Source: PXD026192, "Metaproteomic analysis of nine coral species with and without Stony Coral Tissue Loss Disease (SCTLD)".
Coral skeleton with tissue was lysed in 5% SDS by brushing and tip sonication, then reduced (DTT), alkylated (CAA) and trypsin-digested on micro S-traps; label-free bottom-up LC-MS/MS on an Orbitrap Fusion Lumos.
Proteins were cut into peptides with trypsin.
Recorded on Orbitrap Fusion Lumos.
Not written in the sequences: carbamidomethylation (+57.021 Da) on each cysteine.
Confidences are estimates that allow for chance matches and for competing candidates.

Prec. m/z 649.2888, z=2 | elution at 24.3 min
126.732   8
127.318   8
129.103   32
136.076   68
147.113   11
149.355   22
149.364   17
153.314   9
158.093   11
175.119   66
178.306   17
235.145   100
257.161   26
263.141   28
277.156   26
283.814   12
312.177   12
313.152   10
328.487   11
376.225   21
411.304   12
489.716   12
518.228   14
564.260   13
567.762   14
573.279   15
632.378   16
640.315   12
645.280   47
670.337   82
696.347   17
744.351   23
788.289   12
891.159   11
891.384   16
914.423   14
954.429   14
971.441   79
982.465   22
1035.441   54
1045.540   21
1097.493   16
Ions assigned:
- 175.119: y1
- 312.177: y2
- 645.280: y5
- 744.351: y6
- 891.384: y7
- 489.716: y8^2+
- 1035.441: y9
- 518.228: y9^2+
- 567.762: y10^2+
- 263.141: b2
- 158.093: y1-17
- 914.423: y8-64
- 971.441: y9-64
- 235.145: a2
- 136.076: Imm-Y
Proposed sequence: YVGSM(ox)VSDMHR - 99%
PTMs: oxidation on M5
Monoisotopic mass: 1296.5591 Da
Bond coverage: 8 of 10
Precursor neutral mass: 1296.563 Da
Stretches of unproven order: S7-M9